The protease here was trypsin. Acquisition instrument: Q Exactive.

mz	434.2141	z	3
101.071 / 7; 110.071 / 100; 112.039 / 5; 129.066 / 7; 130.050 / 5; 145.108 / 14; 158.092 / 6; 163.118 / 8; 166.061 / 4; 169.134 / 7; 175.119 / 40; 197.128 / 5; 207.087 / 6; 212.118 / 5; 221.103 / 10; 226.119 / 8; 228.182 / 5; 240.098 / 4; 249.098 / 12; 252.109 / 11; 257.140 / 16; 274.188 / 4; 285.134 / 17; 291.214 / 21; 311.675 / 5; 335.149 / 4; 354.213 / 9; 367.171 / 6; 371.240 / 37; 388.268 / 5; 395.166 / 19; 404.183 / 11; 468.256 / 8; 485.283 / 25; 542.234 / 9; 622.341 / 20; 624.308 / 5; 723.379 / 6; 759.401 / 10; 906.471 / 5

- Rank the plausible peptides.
  (ac)-SQHFHHNPVR 0.99

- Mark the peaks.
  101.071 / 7 [Imm-Q]; 110.071 / 100 [Imm-H]; 112.039 / 5 [unassigned]; 129.066 / 7 [unassigned]; 130.050 / 5 [b1]; 145.108 / 14 [unassigned]; 158.092 / 6 [y1-NH3]; 163.118 / 8 [unassigned]; 166.061 / 4 [unassigned]; 169.134 / 7 [int(PV-CO)]; 175.119 / 40 [y1]; 197.128 / 5 [int(PV)]; 207.087 / 6 [unassigned]; 212.118 / 5 [unassigned]; 221.103 / 10 [unassigned]; 226.119 / 8 [unassigned]; 228.182 / 5 [unassigned]; 240.098 / 4 [b2-H2O]; 249.098 / 12 [unassigned]; 252.109 / 11 [int(HN)]; 257.140 / 16 [int(HF-CO)]; 274.188 / 4 [y2]; 285.134 / 17 [int(HF)]; 291.214 / 21 [unassigned]; 311.675 / 5 [y5++]; 335.149 / 4 [unassigned]; 354.213 / 9 [y3-NH3]; 367.171 / 6 [a3]; 371.240 / 37 [y3]; 388.268 / 5 [unassigned]; 395.166 / 19 [b3]; 404.183 / 11 [unassigned]; 468.256 / 8 [y4-NH3]; 485.283 / 25 [y4]; 542.234 / 9 [b4]; 622.341 / 20 [y5]; 624.308 / 5 [unassigned]; 723.379 / 6 [unassigned]; 759.401 / 10 [y6]; 906.471 / 5 [y7]

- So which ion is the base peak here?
  What appears at m/z 110.071 is Imm-H, namely the immonium ion of histidine.

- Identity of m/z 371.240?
  The ion y3 gives the peak at m/z 371.240; it corresponds to the last 3 residues (PVR), charge 1+.

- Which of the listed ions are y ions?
  y1, y2, y3, y4, y5, y6 and y7.